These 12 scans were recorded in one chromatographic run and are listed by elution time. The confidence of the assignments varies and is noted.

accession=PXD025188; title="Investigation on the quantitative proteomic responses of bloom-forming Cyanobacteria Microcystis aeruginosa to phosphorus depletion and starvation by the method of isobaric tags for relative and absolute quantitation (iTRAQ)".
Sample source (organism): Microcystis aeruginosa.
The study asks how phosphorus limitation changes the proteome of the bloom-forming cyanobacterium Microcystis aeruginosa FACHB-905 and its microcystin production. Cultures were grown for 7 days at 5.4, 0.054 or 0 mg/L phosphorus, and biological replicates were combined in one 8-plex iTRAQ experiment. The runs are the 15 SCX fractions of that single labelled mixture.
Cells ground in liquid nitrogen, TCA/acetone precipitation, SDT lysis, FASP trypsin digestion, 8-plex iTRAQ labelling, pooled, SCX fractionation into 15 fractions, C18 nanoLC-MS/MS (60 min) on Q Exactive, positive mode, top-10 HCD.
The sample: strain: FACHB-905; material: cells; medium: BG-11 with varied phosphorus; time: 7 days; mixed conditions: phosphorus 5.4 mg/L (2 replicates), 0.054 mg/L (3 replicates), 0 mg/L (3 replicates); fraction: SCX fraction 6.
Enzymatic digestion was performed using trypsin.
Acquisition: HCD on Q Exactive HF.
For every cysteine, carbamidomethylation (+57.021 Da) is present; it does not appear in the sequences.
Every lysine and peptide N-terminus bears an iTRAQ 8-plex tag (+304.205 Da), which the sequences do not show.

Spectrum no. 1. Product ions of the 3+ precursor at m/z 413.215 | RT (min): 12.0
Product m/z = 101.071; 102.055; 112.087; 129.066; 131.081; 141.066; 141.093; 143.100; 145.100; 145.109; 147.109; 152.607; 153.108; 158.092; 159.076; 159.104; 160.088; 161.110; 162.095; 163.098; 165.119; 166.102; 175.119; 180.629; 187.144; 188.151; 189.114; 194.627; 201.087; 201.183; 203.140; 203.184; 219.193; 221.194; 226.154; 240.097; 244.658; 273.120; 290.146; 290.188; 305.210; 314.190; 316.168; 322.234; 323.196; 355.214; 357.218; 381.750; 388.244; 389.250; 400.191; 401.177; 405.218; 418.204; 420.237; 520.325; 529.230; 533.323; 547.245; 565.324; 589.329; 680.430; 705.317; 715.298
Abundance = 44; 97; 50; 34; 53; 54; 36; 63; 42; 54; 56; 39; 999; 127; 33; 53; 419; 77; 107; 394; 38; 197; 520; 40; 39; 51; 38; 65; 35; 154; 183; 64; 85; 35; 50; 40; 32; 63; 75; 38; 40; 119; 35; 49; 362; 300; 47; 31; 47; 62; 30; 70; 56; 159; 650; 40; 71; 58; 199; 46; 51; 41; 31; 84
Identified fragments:
* 175.12 = y1 +R
* 290.15 = y2 +D
* 418.20 = y3 +Q
* 547.25 = y4 +E
* 705.32 = y6 +SA
* 420.24 = b1 +D
* 533.32 = b2 +L
* 158.09 = y1-17
* 273.12 = y2-17
* 400.19 = y3-18
* 401.18 = y3-17
* 529.23 = y4-18
* 101.07 = immonium Q
* 102.06 = immonium E
* 112.09 = immonium R-17
* 305.21 = whole tag
Possible peptides:
#1 DLSAEQDR (0.95)
Calculated mass: 1236.6253 Da
Bonds covered: 6 of 7
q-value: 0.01
Protein's organism: Microcystis aeruginosa
Order not fixed by the main ion series: S3-A4

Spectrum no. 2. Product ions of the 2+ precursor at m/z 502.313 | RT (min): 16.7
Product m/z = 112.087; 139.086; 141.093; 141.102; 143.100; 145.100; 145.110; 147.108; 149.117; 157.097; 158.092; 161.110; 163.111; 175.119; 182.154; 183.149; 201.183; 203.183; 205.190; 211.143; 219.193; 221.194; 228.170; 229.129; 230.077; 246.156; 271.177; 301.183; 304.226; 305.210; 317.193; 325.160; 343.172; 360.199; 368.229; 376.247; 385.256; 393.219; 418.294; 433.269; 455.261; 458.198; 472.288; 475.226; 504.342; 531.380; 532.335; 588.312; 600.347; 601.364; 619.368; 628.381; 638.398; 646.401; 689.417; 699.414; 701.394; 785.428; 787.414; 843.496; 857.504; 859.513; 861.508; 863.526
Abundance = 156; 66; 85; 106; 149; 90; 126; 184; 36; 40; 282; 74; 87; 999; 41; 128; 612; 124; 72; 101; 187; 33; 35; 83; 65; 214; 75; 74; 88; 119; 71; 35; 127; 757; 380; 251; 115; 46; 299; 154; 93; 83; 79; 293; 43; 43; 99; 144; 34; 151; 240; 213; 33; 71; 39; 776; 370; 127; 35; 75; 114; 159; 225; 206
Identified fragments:
* 175.12 = y1 +R
* 385.26 = y3 +PL
* 472.29 = y4 +S
* 628.38 = y6 +GV
* 376.25 = b1 +A
* 433.27 = b2 +G
* 532.34 = b3 +V
* 619.37 = b4 +S
* 158.09 = y1-17
* 271.18 = y2-17
* 368.23 = y3-17
* 455.26 = y4-17
* 601.36 = b4-18
* 504.34 = a3
* 112.09 = immonium R-17
* 305.21 = whole tag
Possible peptides:
#1 AGVSPLR (0.60)

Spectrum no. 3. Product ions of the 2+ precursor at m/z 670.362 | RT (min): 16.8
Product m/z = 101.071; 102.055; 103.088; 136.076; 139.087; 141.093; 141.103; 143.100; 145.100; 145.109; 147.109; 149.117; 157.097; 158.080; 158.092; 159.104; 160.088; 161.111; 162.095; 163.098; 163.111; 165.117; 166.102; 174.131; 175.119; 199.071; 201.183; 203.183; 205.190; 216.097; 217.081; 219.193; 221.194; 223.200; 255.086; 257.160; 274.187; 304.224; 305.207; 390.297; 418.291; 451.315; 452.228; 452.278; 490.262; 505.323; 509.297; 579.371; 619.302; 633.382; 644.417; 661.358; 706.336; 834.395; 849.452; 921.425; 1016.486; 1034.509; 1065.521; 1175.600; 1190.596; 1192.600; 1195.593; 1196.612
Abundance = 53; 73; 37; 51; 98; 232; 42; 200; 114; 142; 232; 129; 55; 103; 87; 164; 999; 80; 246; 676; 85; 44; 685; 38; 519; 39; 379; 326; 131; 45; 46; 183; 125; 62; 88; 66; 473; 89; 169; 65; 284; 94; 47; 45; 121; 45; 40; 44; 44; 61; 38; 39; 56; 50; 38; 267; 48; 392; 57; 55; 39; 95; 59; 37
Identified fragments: -
Possible peptides: unidentified

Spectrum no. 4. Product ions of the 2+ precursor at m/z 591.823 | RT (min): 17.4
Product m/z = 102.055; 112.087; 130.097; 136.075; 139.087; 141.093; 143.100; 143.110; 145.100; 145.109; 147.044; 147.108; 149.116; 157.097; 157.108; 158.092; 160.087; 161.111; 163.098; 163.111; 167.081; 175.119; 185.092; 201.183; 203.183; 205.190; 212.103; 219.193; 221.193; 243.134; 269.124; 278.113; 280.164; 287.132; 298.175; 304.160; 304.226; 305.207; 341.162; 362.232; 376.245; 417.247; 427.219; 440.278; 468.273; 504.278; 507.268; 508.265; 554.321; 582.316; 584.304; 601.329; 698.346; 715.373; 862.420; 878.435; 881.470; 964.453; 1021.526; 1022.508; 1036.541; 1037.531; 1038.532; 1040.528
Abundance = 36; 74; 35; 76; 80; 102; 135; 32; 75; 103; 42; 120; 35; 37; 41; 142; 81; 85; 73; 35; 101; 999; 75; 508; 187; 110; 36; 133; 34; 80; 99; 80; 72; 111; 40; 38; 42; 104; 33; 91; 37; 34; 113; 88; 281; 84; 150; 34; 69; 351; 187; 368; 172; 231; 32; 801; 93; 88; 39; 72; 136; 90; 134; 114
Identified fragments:
* 175.12 = y1 +R
* 304.16 = y2 +E
* 417.25 = y3 +L
* 504.28 = y4 +S
* 601.33 = y5 +P
* 715.37 = y6 +N
* 468.27 = b1 +Y
* 582.32 = b2 +N
* 157.11 = y1-18
* 158.09 = y1-17
* 287.13 = y2-17
* 584.30 = y5-17
* 698.35 = y6-17
* 440.28 = a1
* 554.32 = a2
* 280.16 = int(PSL-18)
* 298.18 = int(PSL)
* 427.22 = int(PSLE)
* 102.06 = immonium E
* 112.09 = immonium R-17
* 136.08 = immonium Y
Possible peptides:
#1 YNPSLER (0.95)
Calculated mass: 1181.6347 Da
Bonds covered: 6 of 6
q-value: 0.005
Protein's organism: Microcystis aeruginosa
Order not fixed by the main ion series: none

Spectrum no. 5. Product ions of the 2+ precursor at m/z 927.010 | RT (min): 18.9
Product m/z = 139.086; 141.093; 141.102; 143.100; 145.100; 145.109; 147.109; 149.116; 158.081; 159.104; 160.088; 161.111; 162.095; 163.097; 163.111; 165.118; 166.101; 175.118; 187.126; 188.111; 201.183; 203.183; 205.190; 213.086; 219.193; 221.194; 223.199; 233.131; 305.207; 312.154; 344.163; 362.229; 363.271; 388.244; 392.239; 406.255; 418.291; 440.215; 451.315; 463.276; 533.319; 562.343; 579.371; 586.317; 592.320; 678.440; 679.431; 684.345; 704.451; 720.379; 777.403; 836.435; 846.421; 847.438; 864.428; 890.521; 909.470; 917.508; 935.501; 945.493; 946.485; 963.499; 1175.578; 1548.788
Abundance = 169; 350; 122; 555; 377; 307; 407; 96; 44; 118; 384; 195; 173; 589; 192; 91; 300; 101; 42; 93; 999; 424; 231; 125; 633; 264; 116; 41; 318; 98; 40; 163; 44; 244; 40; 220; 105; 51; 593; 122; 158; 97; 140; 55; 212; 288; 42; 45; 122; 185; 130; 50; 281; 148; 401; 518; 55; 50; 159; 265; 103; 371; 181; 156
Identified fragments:
* 451.32 = y1 +K
* 579.37 = y2 +Q
* 678.44 = y3 +V
* 890.52 = y5 +PD
* 406.26 = b1 +T
* 463.28 = b2 +G
* 592.32 = b3 +E
* 720.38 = b4 +Q
* 777.40 = b5 +G
* 864.43 = b6 +S
* 963.50 = b7 +V
* 1175.58 = b9 +PD
* 562.34 = y2-17
* 846.42 = b6-18
* 945.49 = b7-18
* 946.49 = b7-17
* 836.44 = a6
* 935.50 = a7
* 312.15 = int(VPD)
Possible peptides:
#1 TGEQGSVPDVQK (0.99)
Calculated mass: 1852.0152 Da
Bonds covered: 10 of 11
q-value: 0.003
Protein's organism: Microcystis aeruginosa
Order not fixed by the main ion series: P8-D9

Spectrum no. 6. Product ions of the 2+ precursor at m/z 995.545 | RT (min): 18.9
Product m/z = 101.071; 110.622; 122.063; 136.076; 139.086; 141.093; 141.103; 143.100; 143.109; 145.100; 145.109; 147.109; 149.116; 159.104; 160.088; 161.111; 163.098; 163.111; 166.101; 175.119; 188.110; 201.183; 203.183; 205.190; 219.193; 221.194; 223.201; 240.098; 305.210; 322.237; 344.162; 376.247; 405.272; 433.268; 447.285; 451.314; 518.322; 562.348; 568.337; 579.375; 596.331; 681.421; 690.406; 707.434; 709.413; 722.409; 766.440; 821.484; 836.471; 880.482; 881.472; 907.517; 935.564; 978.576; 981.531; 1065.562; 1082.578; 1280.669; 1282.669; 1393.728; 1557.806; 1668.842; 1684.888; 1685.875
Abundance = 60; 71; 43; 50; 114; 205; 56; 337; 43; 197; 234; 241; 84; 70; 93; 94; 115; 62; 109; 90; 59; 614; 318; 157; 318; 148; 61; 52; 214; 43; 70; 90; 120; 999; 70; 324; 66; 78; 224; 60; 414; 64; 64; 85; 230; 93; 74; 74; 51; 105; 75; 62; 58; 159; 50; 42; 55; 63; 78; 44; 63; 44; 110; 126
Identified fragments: -
Possible peptides: unknown

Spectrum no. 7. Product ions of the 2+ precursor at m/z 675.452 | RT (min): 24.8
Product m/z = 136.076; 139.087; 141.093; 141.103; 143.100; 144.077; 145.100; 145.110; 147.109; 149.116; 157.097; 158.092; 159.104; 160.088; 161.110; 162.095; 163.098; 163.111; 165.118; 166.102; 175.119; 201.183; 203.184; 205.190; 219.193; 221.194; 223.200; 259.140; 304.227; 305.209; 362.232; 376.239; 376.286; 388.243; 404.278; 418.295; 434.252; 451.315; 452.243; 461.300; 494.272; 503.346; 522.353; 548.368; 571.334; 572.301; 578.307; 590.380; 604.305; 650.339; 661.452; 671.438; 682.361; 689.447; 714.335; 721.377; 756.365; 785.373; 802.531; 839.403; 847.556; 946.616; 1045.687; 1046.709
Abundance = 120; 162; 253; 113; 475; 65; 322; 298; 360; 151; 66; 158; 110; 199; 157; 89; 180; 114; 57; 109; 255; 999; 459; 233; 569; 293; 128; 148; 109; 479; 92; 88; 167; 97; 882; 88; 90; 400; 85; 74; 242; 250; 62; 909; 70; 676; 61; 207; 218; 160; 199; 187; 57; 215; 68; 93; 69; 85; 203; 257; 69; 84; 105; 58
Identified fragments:
* 451.32 = y1 +K
* 661.45 = y3 +PL
* 847.56 = y5 +SV
* 946.62 = y6 +V
* 404.28 = b1 +V
* 503.35 = b2 +V
* 590.38 = b3 +S
* 689.45 = b4 +V
* 671.44 = b4-18
* 376.29 = a1
* 305.21 = whole tag
Possible peptides:
#1 VVSVPLK (0.35)
#2 VVSPVLK (0.05)

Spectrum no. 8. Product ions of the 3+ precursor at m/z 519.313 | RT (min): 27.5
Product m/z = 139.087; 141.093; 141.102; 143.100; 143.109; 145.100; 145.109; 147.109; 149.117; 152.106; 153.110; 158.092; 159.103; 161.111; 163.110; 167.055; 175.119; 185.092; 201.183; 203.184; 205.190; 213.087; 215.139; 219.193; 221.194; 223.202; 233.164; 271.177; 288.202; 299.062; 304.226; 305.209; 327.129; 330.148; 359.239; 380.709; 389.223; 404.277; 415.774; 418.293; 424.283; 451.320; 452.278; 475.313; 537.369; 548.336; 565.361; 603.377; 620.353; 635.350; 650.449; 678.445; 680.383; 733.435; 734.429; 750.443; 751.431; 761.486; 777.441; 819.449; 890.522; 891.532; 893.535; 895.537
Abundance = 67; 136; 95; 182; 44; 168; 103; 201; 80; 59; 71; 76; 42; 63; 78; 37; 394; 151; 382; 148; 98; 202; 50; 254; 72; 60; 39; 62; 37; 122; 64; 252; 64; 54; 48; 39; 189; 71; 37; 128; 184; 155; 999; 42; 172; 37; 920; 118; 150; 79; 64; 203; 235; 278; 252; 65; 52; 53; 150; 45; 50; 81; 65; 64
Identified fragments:
* 451.32 = y1 +K
* 680.38 = y3 +DN
* 777.44 = y4 +P
* 389.22 = y4^2+
* 452.28 = b1 +F
* 565.36 = b2 +L
* 678.45 = b3 +L
* 548.34 = y2-17
* 380.71 = y4-17^2+
* 761.49 = b4-18
* 424.28 = a1
* 537.37 = a2
* 650.45 = a3
* 327.13 = int(PDN)
* 305.21 = whole tag
Possible peptides:
#1 FLLTPDNK (0.85)
Calculated mass: 1554.9231 Da
Bonds covered: 6 of 7
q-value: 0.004
Protein's organism: Microcystis aeruginosa
Order not fixed by the main ion series: D6-N7

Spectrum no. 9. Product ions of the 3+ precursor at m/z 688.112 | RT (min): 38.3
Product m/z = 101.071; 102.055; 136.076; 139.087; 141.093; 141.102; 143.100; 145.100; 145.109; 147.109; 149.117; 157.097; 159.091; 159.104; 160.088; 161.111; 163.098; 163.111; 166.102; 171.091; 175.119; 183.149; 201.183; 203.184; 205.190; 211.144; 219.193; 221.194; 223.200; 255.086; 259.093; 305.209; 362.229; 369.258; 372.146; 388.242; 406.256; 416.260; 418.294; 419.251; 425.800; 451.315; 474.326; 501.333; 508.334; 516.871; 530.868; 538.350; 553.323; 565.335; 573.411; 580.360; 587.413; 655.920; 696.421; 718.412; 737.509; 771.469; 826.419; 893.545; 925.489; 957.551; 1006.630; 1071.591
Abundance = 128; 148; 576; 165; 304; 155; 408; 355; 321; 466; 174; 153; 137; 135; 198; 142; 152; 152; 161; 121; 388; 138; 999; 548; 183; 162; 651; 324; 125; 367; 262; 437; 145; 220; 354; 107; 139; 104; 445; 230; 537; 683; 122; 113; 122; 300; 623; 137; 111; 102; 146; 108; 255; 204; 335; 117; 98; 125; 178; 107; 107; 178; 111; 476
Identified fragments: -
Possible peptides: no confident match

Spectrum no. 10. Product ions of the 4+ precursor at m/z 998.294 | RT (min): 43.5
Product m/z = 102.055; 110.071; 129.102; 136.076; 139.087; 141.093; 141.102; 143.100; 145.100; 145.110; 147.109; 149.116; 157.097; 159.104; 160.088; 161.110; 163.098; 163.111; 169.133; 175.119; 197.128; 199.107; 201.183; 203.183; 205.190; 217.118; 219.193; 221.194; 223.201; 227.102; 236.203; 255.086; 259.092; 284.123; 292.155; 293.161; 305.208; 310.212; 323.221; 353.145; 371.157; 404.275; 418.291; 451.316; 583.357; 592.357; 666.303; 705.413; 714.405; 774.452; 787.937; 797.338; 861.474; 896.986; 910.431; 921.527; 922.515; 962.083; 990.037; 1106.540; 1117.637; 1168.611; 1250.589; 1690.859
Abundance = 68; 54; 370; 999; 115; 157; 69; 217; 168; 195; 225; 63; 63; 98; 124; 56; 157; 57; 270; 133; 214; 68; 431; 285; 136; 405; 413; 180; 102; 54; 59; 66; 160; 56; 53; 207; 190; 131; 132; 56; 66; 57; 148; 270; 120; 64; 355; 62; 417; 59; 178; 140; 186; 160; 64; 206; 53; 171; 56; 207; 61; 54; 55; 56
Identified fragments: -
Possible peptides: unassigned

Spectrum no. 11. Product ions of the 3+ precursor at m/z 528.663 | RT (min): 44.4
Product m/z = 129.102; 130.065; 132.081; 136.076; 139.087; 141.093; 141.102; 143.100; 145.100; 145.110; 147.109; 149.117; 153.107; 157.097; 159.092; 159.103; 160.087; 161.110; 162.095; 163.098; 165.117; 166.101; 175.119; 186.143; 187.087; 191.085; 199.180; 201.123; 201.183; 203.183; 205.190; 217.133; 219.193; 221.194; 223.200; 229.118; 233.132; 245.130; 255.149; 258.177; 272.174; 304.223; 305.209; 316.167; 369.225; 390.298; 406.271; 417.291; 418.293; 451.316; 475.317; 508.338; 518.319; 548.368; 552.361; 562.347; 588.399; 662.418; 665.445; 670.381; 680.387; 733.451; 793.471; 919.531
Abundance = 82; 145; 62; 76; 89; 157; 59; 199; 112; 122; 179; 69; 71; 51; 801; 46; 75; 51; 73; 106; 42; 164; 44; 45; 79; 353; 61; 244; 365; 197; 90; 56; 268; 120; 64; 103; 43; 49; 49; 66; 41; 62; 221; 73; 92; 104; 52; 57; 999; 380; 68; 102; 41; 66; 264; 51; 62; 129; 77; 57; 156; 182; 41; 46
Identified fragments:
* 451.32 = y1 +K
* 552.36 = y2 +T
* 665.45 = y3 +L
* 418.29 = b1 +L
* 662.42 = b3 +PF
* 733.45 = b4 +A
* 919.53 = b5 +W
* 390.30 = a1
* 159.09 = immonium W
* 305.21 = whole tag
Possible peptides:
#1 LPFAWLTK (0.90)
Calculated mass: 1582.9697 Da
Bonds covered: 6 of 7
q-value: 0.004
Protein's organism: Microcystis aeruginosa
Order not fixed by the main ion series: P2-F3

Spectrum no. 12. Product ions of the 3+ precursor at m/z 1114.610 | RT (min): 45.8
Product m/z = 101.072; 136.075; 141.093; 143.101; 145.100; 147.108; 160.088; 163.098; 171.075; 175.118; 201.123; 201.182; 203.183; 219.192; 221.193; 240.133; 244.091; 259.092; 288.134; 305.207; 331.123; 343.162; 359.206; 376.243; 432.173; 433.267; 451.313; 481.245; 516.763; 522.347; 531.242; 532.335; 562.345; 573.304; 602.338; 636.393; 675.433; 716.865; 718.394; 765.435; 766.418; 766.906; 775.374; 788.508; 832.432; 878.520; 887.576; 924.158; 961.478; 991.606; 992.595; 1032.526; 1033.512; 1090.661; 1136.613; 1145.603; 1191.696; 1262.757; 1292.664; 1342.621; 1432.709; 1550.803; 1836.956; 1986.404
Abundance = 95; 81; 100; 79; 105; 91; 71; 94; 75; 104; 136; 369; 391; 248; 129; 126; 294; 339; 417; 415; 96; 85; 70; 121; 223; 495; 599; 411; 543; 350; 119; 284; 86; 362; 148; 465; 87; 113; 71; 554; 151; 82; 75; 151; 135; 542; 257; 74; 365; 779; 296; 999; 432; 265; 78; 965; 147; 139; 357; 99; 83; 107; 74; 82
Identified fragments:
* 451.31 = y1 +K
* 522.35 = y2 +A
* 636.39 = y3 +N
* 765.44 = y4 +E
* 878.52 = y5 +L
* 991.61 = y6 +I
* 1090.66 = y7 +V
* 1191.70 = y8 +T
* 1262.76 = y9 +A
* 433.27 = b1 +Q
* 532.34 = b2 +V
* 718.39 = b4 +GE
* 832.43 = b5 +N
* 961.48 = b6 +E
* 1032.53 = b7 +A
* 1145.60 = b8 +I
* 1292.66 = b9 +F
* 1432.71 = b11-18
* 201.12 = int(TV)
* 244.09 = int(EN)
* 331.12 = int(SQD)
* 305.21 = whole tag
Possible peptides:
#1 QVGENEAIFGTVTSQDVATVILENAK (0.90)
Calculated mass: 3340.7976 Da
Bonds covered: 17 of 25
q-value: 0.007
Protein's organism: Microcystis aeruginosa
Order not fixed by the main ion series: G3-E4, G10-V17